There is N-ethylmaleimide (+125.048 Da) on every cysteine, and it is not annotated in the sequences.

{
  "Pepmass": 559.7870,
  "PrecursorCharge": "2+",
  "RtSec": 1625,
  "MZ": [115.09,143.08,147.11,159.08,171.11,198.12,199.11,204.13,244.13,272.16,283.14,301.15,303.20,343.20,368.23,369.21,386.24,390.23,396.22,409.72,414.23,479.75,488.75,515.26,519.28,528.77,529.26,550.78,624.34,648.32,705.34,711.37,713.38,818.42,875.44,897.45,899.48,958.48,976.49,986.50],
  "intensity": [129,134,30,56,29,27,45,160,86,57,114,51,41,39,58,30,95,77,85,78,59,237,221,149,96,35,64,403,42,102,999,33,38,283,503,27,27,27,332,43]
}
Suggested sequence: AATGLGEESVGK (99%)
Mods: none; Elemental formula: C46H79N13O19; Calculated mass: 1117.5615 Da; Precursor error: -1.8 ppm; Cleavages seen: 10 of 11; Neutral mass: 1117.559 Da; Order not fixed by the main ion series: none
Fragment assignments: {"115.09": "a2", "143.08": "b2", "147.11": "y1", "159.08": "internal TG", "171.11": "internal GL", "204.13": "y2", "244.13": "b3", "272.16": "internal TGL", "283.14": "b4-H2O", "301.15": "b4", "303.20": "y3", "343.20": "internal ATGL", "386.24": "a5", "390.23": "y4", "396.22": "b5-H2O", "409.72": "y8++", "414.23": "b5", "479.75": "y10-H2O++", "488.75": "y10++", "515.26": "y11-H2O++", "519.28": "y5", "550.78": "precursor-H2O++", "648.32": "y6", "705.34": "y7", "818.42": "y8", "875.44": "y9", "958.48": "y10-H2O", "976.49": "y10"}

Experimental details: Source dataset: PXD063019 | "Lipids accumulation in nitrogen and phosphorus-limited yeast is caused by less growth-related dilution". Organisms in this study: Yarrowia lipolytica and Rhodotorula toruloides. Sample conditions: strain: IFO0880; material: cells; method: label-free data-dependent acquisition, Orbitrap Fusion Lumos. Digested with trypsin. Fragment ions were generated by HCD.